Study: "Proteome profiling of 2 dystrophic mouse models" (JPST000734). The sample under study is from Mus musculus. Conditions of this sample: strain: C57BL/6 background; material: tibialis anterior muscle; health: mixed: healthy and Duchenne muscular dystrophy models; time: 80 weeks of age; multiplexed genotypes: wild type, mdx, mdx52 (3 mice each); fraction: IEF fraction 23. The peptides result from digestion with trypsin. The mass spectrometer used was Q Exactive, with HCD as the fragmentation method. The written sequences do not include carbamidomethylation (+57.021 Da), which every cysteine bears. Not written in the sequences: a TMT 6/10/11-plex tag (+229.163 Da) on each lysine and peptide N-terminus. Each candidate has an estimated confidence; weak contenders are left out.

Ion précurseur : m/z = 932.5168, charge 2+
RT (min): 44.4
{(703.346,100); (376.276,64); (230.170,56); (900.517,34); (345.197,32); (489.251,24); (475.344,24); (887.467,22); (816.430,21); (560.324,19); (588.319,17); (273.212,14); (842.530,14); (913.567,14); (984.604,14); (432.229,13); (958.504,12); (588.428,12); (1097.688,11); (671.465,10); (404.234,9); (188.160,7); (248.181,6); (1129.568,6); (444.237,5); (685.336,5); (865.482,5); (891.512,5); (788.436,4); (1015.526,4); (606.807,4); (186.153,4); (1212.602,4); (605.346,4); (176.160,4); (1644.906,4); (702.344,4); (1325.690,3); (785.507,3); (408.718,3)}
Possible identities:
- DSGVDIAAGNM(ox)LVK	99%
Modifications: oxidation on M11
Elemental formula: C74[13C]8H140N18[15N]2O26S
Monoisotopic mass: 1863.0177 Da
Mass error: +0.7 ppm
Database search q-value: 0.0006
Protein match: Trifunctional purine biosynthetic protein adenosine-3 (Gart, Q64737)
Species: Mus musculus
Observed mass: 1863.019 Da
Stretches of unproven order: none
Fragment annotation: 703.346 b5, 376.276 y1, 230.170 whole tag, 900.517 precursor-CH4SO^2, 345.197 b1, 489.251 b3, 475.344 y2, 887.467 b7, 816.430 b6, 560.324 a4, 588.319 b4, 842.530 y6-CH4SO, 913.567 y7-CH4SO, 984.604 y8-CH4SO, 432.229 b2, 958.504 b8, 588.428 y3, 1097.688 y9-CH4SO, 671.465 y4-CH4SO, 404.234 a2, 1129.568 b10, 685.336 b5-H2O, 788.436 a6, 1015.526 b9, 1212.602 b11-CH4SO, 1325.690 b12-CH4SO, 785.507 y5-CH4SO